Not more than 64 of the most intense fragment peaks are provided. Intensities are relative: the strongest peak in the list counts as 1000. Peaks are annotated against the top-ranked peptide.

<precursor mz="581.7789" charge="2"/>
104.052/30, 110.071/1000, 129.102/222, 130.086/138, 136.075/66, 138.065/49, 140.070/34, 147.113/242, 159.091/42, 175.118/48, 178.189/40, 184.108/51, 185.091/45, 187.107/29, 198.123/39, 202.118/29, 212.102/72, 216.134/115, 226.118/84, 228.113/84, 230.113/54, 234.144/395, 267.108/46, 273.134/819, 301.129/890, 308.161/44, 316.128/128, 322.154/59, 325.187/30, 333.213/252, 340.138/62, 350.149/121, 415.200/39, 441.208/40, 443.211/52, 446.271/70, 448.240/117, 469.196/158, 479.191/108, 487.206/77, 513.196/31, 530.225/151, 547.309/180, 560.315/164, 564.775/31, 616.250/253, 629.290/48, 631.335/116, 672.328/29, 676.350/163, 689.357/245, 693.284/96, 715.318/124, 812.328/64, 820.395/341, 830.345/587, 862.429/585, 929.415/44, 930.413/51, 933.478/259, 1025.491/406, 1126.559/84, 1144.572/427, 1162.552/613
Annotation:
mz,ion
110.071,Imm-H
301.129,b2
273.134,a2
1162.552,p
830.345,b6
862.429,y7
1025.491,y8
234.144,y2
616.250,b4
333.213,y3
147.113,y1
129.102,y1-H2O
547.309,y5
676.350,y6
469.196,b3-H2O
530.225,internal WEVD
130.086,y1-NH3
316.128,internal WE
715.318,b5
350.149,internal YW
448.240,y4
216.134,y2-H2O
479.191,internal YWE
487.206,b3
136.075,Imm-Y
812.328,b6-H2O
322.154,internal YW-CO
443.211,internal EVDV
930.413,b7 13C
929.415,b7
159.091,Imm-W
415.200,internal WEV
187.107,internal VS
Putative IDs:
#1 HYWEVDVSK: 0.99
Calculated mass: 1161.5455 Da | Explained intensity: 75% | Bonds covered: 8 of 8 | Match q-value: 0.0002 | Observed mass: 1161.543 Da | Order taken from the database: none
Likely co-fragmented peptide: QTLMENGITR (2+, m/z 581.80): y1 175.118, b2 230.113, y4 446.271, y5 560.315, y6 689.357, y7 820.395, y8 933.478

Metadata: Recorded for this sample: material: cells. The proteins were cleaved with trypsin. Note that the instrument was Orbitrap Fusion Lumos.